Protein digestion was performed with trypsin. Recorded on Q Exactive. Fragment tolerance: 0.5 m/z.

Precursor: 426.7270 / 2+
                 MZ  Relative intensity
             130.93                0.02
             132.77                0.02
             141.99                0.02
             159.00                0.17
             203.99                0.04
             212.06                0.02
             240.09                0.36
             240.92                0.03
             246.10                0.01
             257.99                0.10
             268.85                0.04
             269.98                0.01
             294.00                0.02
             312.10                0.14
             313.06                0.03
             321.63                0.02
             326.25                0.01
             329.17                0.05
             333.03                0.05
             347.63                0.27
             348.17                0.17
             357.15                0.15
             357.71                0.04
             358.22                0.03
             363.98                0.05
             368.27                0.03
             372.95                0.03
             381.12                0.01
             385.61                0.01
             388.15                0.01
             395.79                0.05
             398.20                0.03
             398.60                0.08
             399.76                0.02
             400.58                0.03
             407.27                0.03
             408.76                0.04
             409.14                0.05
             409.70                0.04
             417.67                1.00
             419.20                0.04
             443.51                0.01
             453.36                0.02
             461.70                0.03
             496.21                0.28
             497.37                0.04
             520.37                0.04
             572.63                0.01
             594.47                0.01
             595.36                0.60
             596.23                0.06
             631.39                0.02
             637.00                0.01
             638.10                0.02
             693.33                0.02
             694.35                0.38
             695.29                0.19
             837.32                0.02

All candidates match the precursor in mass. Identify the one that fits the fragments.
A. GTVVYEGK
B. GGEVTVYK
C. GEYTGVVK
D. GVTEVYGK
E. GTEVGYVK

GTVVYEGK, choice A. In terms of matched b and y ions, the counts are 11 for A, 2 for B, 2 for C, 4 for D and 6 for E.

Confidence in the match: confident
Fragment ions: 417.67: precursor-H2O++; 595.36: y5+; 694.35: y6+; 240.09: b3-H2O+; 496.21: y4+; 347.63: y6++; 695.29: y6+ 13C; 159.00: b2+; 357.15: b4+; 257.99: b3+; 596.23: y5+ 13C; 329.17: a4+; 333.03: y3+; 203.99: y2+; 520.37: b5+; 497.37: y4+ 13C; 398.20: y7++